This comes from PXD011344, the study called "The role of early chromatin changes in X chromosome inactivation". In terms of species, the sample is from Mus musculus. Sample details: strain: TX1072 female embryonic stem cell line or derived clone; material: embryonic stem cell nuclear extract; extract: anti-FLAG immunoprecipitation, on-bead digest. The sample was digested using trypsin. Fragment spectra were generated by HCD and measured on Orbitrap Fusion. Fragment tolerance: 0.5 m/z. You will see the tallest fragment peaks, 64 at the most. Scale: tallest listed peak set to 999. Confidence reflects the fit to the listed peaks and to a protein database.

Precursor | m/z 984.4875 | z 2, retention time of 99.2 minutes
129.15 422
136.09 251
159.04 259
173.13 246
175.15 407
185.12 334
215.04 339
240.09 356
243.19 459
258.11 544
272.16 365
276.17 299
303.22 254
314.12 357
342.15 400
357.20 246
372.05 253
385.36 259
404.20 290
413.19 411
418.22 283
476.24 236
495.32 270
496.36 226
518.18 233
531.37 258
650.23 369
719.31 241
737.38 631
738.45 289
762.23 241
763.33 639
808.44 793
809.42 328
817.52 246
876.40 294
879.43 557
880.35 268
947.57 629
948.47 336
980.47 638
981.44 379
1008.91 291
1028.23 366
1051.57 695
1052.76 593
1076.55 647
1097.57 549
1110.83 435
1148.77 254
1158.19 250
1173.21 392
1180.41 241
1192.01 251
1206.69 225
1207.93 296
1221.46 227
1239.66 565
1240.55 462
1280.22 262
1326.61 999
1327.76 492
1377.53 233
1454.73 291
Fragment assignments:
| m/z | ion |
|---|---|
| 175.15 | y1 |
| 276.17 | y2 |
| 418.22 | y4 |
| 531.37 | y5 |
| 763.33 | y7 |
| 876.40 | y8 |
| 947.57 | y9 |
| 1076.55 | y10 |
| 1239.66 | y11 |
| 1326.61 | y12 |
| 1454.73 | y13 |
| 272.16 | b3 |
| 385.36 | b4 |
| 357.20 | a4 |
| 136.09 | immonium Y |
| 948.47 | y9 iso1 |
| 1240.55 | y11 iso1 |
| 1327.76 | y12 iso1 |
Possible sequences:
1. VATLEQSYEALCELAATR [99%]
Modified residues: none | Formula: C84H138N22O30S | Calculated mass: 1966.9670 Da | Precursor mass error: -3.3 ppm | Matched intensity: 32% | Protein's organism: Mus musculus